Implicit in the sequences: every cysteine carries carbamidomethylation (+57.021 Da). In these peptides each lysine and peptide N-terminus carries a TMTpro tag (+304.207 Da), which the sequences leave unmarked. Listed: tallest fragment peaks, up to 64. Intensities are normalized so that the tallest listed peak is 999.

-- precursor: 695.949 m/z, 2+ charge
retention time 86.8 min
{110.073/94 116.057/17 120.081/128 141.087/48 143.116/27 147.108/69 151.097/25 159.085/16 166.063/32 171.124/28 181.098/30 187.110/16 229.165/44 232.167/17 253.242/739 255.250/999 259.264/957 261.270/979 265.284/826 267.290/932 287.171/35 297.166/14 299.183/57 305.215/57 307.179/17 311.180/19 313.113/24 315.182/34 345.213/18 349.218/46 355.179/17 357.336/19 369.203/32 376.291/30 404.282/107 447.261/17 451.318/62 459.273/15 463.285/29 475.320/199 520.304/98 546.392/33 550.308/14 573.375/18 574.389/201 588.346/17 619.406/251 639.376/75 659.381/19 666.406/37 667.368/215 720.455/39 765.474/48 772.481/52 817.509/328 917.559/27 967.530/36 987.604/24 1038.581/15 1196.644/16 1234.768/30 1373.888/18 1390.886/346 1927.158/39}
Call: VAVPTPAK
Conf.: 90%
Modifications: only the fixed ones | Molecular formula: C52[13C]14H113N11[15N]4O16 | Neutral mass: 1389.883 Da | Order not shown by the fragments: P6-A7
Peak annotations:
tag ion: 305.215
a1: 376.291
b1: 404.282
y1: 451.318
b2: 475.320
a3: 546.392
b3: 574.389
y3: 619.406
y4: 720.455
b5: 772.481
y5: 817.509
y7: 987.604
p: 1390.886

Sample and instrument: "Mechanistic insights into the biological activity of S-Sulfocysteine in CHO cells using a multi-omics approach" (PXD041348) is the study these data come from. Sample species: Cricetulus griseus. Conditions of this sample: run type: fraction series; strain: CHO-K1 GS; material: cells; extract: tryptic peptides, high pH reversed-phase fraction; fraction: fraction 4. The proteins had been digested by trypsin. MS instrument: timsTOF Pro.